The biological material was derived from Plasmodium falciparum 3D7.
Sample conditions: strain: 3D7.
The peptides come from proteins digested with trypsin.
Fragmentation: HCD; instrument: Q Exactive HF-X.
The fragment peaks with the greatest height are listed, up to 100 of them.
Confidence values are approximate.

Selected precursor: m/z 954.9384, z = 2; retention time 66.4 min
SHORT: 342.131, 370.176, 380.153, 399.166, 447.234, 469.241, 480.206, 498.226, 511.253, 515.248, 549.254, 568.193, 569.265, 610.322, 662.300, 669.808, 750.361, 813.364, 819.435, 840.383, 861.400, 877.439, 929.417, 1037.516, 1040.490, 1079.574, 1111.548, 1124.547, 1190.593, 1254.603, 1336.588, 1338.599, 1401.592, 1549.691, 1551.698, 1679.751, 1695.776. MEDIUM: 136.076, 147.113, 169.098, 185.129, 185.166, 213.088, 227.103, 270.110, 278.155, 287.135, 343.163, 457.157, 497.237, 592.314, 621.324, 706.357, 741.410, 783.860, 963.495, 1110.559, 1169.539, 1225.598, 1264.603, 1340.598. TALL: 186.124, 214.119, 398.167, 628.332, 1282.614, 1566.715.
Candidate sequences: {"NVEPEDDFGSLNSNIMK": "99%"}
Bond coverage: 11 of 16
Neutral mass: 1907.862 Da
Residues whose order the peaks leave open: N1-V2, P4-E5, G9-S10, S13-I15
Peaks accounted for: 147.113 [y1], 278.155 [y2], 592.314 [y5], 706.357 [y6], 819.435 [y7], 963.495 [y9], 1110.559 [y10], 1225.598 [y11], 1340.598 [y12], 1566.715 [y14], 783.860 [y14(2+)], 1695.776 [y15], 214.119 [b2], 343.163 [b3], 569.265 [b5], 662.300 [y12-NH3(2+)], 1549.691 [y14-NH3], 186.124 [a2], 342.131 [internal PED], 457.157 [internal PEDD]